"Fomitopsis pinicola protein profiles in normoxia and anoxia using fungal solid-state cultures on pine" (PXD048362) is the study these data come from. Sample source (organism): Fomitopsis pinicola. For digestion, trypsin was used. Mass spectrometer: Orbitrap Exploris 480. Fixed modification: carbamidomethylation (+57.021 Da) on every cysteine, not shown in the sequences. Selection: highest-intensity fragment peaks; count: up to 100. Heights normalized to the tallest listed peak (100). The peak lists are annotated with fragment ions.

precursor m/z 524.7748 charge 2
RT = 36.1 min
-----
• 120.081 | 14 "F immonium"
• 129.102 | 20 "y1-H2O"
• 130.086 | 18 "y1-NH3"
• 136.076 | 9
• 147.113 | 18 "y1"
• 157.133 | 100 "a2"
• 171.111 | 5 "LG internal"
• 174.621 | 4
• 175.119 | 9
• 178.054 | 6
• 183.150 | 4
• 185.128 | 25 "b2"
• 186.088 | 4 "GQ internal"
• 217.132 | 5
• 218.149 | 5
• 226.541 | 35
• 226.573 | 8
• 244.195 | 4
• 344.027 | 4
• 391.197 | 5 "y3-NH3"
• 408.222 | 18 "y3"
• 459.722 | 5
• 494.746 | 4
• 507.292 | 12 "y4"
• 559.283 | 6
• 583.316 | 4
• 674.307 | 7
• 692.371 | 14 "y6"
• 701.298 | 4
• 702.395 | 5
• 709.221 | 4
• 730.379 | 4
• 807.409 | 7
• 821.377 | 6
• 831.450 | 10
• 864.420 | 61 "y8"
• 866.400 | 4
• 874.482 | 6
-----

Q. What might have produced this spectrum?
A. ALGDGQVNFK (prob. 0.99)

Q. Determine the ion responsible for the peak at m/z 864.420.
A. m/z 864.420 is labelled y8, which refers to the last 8 residues (GDGQVNFK), charge 1+.

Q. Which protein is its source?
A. Xylose isomerase-like TIM barrel domain-containing protein (FOMPIDRAFT_1039998, S8EI03, Fomitopsis schrenkii), residues 275 to 284.

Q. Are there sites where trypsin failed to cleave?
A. It has none.

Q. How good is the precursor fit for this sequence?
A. Error in ppm: +0.1 (calculated m/z 524.7747).